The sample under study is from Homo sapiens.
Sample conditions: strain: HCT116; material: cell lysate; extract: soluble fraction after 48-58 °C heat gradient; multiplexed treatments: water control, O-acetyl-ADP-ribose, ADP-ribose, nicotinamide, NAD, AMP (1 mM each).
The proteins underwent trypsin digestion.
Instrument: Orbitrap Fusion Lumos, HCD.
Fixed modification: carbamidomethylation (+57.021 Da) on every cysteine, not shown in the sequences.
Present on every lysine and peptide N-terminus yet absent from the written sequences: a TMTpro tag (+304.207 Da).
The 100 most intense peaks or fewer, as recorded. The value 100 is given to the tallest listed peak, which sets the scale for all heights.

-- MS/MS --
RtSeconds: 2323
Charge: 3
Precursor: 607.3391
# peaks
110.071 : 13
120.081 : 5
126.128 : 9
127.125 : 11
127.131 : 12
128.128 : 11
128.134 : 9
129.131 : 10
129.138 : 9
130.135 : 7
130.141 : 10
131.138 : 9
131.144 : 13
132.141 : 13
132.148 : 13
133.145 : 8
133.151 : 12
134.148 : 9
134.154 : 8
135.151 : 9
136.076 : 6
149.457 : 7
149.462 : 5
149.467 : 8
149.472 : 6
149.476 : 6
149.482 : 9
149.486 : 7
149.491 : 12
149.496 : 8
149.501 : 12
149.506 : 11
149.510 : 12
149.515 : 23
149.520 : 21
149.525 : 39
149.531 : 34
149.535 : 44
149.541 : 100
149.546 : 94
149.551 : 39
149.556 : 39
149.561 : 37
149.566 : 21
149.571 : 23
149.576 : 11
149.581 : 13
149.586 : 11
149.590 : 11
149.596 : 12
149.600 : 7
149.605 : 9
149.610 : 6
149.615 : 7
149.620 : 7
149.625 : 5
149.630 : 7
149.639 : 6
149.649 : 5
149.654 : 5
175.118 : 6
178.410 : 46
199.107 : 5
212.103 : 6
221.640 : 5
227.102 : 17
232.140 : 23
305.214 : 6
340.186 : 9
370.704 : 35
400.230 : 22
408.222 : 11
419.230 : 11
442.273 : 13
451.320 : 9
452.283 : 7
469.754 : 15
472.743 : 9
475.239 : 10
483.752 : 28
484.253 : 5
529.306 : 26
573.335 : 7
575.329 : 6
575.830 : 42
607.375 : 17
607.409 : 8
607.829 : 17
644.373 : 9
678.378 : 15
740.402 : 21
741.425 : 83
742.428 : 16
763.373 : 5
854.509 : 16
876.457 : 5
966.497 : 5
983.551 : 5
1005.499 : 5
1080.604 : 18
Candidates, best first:
#1 HSPNPEIPALLDGR | 99%
Elemental formula: C74[13C]7H131N21[15N]2O24 | Bond coverage: 10 of 13 | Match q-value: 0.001 | Protein match: Fatty acid synthase (FASN, P49327) | Precursor neutral mass: 1818.995 Da | Order taken from the database: P3-N4, L10-D12
Ion assignments:
175.118	y1
232.140	y2
573.335	y5
644.373	y6
741.425	y7
854.509	y8
983.551	y9
1080.604	y10
442.273	b1
221.640	b1 2+
529.306	b2
740.402	b4
370.704	b4 2+
419.230	b5 2+
966.497	b6
483.752	b6 2+
475.239	b6-NH3 2+
340.186	internal PEI
110.071	imm H
305.214	tag ion
126.128	reporter
127.125	reporter
127.131	reporter
128.128	reporter
128.134	reporter
129.131	reporter
129.138	reporter
130.135	reporter
130.141	reporter
131.138	reporter
131.144	reporter
132.141	reporter
132.148	reporter
133.145	reporter
133.151	reporter
134.148	reporter
134.154	reporter
135.151	reporter
484.253	b6 2+ isotope
742.428	y7 isotope